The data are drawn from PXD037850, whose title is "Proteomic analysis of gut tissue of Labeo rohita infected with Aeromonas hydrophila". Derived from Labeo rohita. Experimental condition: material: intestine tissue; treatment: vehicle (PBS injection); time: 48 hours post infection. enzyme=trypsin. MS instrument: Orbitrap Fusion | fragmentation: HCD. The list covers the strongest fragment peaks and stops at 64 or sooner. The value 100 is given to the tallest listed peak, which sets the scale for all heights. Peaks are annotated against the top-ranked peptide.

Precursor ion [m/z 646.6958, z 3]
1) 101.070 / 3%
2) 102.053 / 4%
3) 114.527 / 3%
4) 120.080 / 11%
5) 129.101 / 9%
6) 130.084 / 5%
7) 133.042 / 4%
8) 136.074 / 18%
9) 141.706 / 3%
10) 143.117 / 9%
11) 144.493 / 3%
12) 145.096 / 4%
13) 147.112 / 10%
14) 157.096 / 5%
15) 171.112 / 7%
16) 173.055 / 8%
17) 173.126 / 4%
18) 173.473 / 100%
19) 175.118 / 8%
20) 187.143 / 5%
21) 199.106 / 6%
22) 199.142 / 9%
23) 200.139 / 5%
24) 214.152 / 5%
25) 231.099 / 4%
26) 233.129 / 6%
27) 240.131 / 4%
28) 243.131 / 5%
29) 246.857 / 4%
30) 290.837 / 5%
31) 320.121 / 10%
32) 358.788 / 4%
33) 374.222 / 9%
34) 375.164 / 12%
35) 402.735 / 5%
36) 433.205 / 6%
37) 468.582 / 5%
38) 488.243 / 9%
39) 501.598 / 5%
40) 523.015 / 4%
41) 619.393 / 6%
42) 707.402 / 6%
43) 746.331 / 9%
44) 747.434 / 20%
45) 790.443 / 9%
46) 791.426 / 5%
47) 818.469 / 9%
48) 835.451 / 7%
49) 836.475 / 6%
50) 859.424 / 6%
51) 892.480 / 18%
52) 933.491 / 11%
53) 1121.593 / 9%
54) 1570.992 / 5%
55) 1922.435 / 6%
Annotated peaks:
mz,ion
147.112,y1 +K
187.143,y3 2+ +IL
747.434,y6 +PYN
374.222,y6 2+
818.469,y7 +A
933.491,y8 +D
157.096,b1 +[Carbamidomethyl]-V
619.393,b5
835.451,b7 +TD
892.480,b8 +G
130.084,y1-NH3
129.101,a1
375.164,internal-PYN
488.243,internal-PYNI
136.074,imm(Y)
Proposed sequence: [Carbamidomethyl]-VVIHLTDGLDAPYNILK (very low); else VVIH[Carbamidomethyl]LTDGLDAPYNILK (very low)
Positional isomers that this scan does not fully resolve.
Observed mass: 1937.066 Da